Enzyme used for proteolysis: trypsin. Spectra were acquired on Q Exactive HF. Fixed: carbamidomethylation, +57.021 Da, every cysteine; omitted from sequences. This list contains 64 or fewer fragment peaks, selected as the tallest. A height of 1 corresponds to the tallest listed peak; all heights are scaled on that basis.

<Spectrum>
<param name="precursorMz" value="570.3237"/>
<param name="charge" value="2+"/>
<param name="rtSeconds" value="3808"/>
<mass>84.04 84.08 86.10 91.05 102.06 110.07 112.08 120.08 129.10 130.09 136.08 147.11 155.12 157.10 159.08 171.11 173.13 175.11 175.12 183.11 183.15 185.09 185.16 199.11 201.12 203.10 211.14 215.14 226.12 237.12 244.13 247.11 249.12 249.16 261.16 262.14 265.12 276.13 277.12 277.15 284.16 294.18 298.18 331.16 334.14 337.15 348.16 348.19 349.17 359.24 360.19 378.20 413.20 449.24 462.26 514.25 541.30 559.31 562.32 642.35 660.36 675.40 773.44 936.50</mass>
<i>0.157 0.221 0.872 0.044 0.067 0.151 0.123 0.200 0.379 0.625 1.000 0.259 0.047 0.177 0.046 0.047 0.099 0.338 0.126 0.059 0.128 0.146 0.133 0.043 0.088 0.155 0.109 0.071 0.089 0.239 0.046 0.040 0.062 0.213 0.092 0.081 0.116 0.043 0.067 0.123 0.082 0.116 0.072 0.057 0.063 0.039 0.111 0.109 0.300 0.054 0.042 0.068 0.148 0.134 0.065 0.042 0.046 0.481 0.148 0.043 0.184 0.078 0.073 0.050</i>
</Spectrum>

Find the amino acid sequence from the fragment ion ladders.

The 2+ precursor ion, m/z 570.3237, has neutral mass 1138.633 Da.

y series, read from the C-terminus, beginning at water plus a proton (19.018):
y1 147.11: +128.09 = K
y2 261.16: +114.05 = N
y3 348.19: +87.03 = S
y4 449.24: +101.05 = T
y5 562.32: +113.08 = L/I
y6 675.40: +113.08 = L/I
From the last y ion up to MH+: 464.24 = an unresolved gap

These singly charged ions give only part of the sequence: [464.24]LLTSNK. L is written for L/I.

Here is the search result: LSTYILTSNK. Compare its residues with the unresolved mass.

LSTY accounts for the 464.24 gap (calc. 464.227).
Its calculated mass is 1138.623 Da, and the precursor gives 1138.633.

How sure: 90%
Explained peaks: 136.08 -> immonium Y | 86.10 -> immonium L/I | 130.09 -> y1-NH3 | 129.10 -> y1-H2O | 147.11 -> y1 | 84.08 -> immonium K-NH3 | 562.32 -> y5 | 449.24 -> y4 | 348.19 -> y3 | 173.13 -> a2 | 261.16 -> y2 | 201.12 -> b2 | 284.16 -> b3-H2O | 675.40 -> y6 | 378.20 -> internal-TYI | 183.11 -> b2-H2O | 331.16 -> y3-NH3 | 244.13 -> y2-NH3 | 360.19 -> internal-TYI-H2O